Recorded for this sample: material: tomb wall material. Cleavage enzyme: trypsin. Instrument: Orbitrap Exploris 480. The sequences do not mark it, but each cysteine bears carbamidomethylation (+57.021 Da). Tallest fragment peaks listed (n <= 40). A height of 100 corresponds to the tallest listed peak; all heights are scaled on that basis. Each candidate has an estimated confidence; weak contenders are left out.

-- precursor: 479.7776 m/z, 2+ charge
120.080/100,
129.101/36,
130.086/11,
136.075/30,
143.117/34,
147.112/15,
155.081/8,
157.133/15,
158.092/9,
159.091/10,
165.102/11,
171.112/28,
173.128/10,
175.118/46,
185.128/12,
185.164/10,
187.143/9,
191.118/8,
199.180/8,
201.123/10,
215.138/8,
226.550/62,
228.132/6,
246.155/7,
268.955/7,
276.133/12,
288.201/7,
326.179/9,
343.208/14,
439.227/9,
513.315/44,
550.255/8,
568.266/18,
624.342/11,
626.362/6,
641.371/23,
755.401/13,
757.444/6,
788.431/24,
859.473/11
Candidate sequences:
1. VAFQGLPAR (0.99)
Mods: none
Elemental formula: C44H71N13O11
Calculated monoisotopic mass: 957.5396 Da
Explained intensity: 51%
Order taken from the database: G5-L6
Annotated peaks: [(120.080, "imm. F"), (143.117, "a(2)"), (158.092, "y(1)-NH3"), (171.112, "b(2)"), (175.118, "y(1)"), (246.155, "y(2)"), (276.133, "internal FQ"), (326.179, "y(3)-NH3"), (343.208, "y(3)"), (513.315, "y(5)"), (624.342, "y(6)-NH3"), (641.371, "y(6)"), (788.431, "y(7)"), (859.473, "y(8)")]